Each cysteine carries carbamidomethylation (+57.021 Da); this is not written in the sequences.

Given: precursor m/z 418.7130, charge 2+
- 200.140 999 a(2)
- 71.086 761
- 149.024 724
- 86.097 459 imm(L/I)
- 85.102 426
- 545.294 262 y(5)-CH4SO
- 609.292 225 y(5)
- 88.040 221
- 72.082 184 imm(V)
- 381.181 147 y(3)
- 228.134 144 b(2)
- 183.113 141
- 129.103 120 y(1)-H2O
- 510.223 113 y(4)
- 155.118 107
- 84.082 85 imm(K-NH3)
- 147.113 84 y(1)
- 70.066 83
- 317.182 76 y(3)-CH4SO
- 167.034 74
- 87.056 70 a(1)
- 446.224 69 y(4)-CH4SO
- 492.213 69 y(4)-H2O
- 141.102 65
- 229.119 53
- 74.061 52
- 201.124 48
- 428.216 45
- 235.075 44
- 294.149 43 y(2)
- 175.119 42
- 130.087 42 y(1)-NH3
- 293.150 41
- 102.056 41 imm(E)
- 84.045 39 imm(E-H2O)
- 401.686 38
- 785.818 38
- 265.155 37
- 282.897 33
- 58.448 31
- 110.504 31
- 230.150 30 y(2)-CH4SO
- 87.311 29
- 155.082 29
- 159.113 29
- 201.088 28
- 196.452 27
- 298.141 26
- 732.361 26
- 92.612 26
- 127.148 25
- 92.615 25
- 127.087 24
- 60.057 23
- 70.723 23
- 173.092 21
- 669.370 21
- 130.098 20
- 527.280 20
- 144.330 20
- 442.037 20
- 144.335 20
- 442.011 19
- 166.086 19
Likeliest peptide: NIVESM[Oxidation]K
Conf.: near certain, 99%
Modifications: oxidation on M6
Calculated monoisotopic mass: 835.4110 Da
Error: +0.6 ppm
Intensity explained: 47%
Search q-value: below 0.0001
From protein: Biliverdin reductase B (BLVRB, A0A671VDX8)
Organism: Sparus aurata
Residues whose order the peaks leave open: N1-I2

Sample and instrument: Sample organism: Sparus aurata. Sample details: material: skin mucus; treatment: repeated net-handling. Proteins were proteolysed with trypsin. Instrument = Q Exactive.